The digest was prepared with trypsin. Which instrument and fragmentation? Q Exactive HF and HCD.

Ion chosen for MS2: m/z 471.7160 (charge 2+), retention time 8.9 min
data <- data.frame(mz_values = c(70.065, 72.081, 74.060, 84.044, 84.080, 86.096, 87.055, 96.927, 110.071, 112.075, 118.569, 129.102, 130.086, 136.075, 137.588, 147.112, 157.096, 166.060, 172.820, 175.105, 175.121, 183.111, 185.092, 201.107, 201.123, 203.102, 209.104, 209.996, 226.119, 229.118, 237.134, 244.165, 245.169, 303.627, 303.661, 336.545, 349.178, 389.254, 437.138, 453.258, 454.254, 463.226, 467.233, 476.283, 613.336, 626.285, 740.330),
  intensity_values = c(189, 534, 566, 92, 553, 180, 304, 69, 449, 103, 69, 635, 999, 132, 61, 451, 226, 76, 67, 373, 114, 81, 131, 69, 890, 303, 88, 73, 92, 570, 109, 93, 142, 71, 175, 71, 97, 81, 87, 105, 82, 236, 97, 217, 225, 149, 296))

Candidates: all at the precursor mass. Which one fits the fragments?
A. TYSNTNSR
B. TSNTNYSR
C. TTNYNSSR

C, peptide TTNYNSSR. In terms of matched b and y ions, the counts are 1 for A, 1 for B and 6 for C.

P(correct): 99%
Identified fragments: 175.121 y1, 349.178 y3, 463.226 y4, 626.285 y5, 740.330 y6, 203.102 b2, 185.092 b2-H2O, 74.060 a1, 175.105 a2, 87.055 imm(N), 136.075 imm(Y)